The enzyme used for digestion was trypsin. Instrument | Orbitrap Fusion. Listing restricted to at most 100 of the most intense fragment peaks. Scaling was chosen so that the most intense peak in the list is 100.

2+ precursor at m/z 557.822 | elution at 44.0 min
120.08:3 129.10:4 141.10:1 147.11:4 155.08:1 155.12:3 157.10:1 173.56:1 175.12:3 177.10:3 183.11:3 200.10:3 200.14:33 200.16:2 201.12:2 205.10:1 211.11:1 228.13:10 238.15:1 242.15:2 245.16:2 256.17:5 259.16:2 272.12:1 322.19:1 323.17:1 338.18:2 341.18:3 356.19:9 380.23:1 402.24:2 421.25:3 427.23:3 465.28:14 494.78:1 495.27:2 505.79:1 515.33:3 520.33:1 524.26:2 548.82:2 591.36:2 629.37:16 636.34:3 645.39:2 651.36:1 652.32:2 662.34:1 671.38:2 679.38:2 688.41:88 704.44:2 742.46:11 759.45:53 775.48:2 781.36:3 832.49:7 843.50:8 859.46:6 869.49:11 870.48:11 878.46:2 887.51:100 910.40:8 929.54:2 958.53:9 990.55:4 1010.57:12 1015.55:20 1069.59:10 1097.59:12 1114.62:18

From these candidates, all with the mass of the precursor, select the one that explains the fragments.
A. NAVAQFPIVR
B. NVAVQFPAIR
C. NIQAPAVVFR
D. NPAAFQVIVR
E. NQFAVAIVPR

Answer C: NIQAPAVVFR. Count the b and y ions that match: 6 for A, 1 for B, 12 for C, 2 for D and 1 for E.

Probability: 0.99
Peak annotations: 120.08 imm(F); 175.12 y1; 200.10 internal-QA; 200.14 a2; 211.11 b2-NH3; 228.13 b2; 242.15 internal-IQ; 322.19 y2; 338.18 b3-H2O; 356.19 b3; 380.23 y7²⁺; 421.25 y3; 427.23 b4; 520.33 y4; 548.82 parent-H2O²⁺; 591.36 y5; 671.38 y6-NH3; 688.41 y6; 759.45 y7; 870.48 y8-NH3; 887.51 y8